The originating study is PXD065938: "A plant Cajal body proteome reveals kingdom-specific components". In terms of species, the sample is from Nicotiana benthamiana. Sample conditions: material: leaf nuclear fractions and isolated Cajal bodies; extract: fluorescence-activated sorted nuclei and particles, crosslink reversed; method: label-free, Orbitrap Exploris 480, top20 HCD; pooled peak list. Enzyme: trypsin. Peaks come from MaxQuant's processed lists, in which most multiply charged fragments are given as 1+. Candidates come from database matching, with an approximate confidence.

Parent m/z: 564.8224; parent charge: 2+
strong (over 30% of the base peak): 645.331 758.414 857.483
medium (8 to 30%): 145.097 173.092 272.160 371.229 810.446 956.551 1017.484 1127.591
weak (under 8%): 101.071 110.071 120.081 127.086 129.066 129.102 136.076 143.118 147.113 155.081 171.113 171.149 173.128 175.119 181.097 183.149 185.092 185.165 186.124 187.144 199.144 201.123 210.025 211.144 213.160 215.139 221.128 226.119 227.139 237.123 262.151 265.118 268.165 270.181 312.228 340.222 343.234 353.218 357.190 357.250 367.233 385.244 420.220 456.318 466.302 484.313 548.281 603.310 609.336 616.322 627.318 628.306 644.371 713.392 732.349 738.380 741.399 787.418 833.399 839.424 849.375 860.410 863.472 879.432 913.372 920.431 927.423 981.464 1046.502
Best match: TAVVLPQGTSR - confident
Mass error: +0.3 ppm
Neutral mass: 1127.630 Da
Order not fixed by the main ion series: T1-A2, G8-T9
Peak annotations: Q immonium = 101.071 | AV-28 internal = 143.118 | a2 = 145.097 | b2-18 = 155.081 | AV internal = 171.113 | VV-28 internal = 171.149 | b2 = 173.092 | y1 = 175.119 | LP-28 internal = 183.149 | VL-28 internal = 185.165 | VV internal = 199.144 | LP internal = 211.144 | VL internal = 213.160 | PQ internal = 226.119 | y2 = 262.151 | AVV internal = 270.181 | b3 = 272.160 | VVL internal = 312.228 | a4 = 343.234 | b4-18 = 353.218 | b4 = 371.229 | y4 = 420.220 | a5 = 456.318 | b5-18 = 466.302 | b5 = 484.313 | y5 = 548.281 | y6-18 = 627.318 | y6-17 = 628.306 | y6 = 645.331 | y7 = 758.414 | y8 = 857.483 | y9 = 956.551